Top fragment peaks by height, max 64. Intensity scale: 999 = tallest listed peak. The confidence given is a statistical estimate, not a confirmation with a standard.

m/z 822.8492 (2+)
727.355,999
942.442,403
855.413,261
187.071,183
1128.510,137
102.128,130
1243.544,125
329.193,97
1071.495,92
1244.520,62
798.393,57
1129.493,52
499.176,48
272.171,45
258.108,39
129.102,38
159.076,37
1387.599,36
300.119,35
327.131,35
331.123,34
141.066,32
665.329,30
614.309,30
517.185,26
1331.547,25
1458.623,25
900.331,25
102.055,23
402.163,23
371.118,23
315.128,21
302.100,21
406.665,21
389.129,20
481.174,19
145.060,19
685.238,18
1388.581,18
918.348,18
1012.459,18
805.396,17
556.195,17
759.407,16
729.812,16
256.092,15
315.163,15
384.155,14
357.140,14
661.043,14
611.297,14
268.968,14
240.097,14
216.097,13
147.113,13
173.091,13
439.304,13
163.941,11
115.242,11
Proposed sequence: GEAGSN(deam)GESGAP(ox)GPMGPR
Estimated confidence: near certain, 98%
Modified residues: deamidation on N6 and oxidation on P12
Calculated monoisotopic mass: 1643.6846 Da
Bonds covered: 13 of 17
Protein's organism: Danio rerio
Measured neutral mass: 1643.684 Da
Order taken from the database: G1-E2, G13-M15, P17-R18
Peak assignments: 727.355 -> y7, 942.442 -> y10, 855.413 -> y9, 187.071 -> b2, 1128.510 -> y12, 1243.544 -> y13, 329.193 -> y3, 1071.495 -> y11, 798.393 -> y8, 499.176 -> b6-H2O, 272.171 -> y2, 258.108 -> b3, 159.076 -> a2, 1387.599 -> y15, 331.123 -> AGSN(deam) internal, 614.309 -> y6, 517.185 -> b6, 1458.623 -> y16, 900.331 -> b11-H2O, 102.055 -> imm E, 402.163 -> b5, 315.128 -> b4, 302.100 -> N(deam)GE internal, 389.129 -> SN(deam)GE internal, 145.060 -> GS internal, 685.238 -> b8-H2O, 918.348 -> b11, 556.195 -> b7-H2O, 729.812 -> y16++, 384.155 -> b5-H2O, 240.097 -> b3-H2O, 216.097 -> AGS internal

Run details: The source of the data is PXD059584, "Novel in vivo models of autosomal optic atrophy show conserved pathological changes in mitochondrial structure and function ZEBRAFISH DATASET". The specimen is from Danio rerio. Sample details: material: larval heads. Cleaved with trypsin. Analysis was carried out on Q Exactive. The software merged each recognised isotope cluster into one peak at charge 1.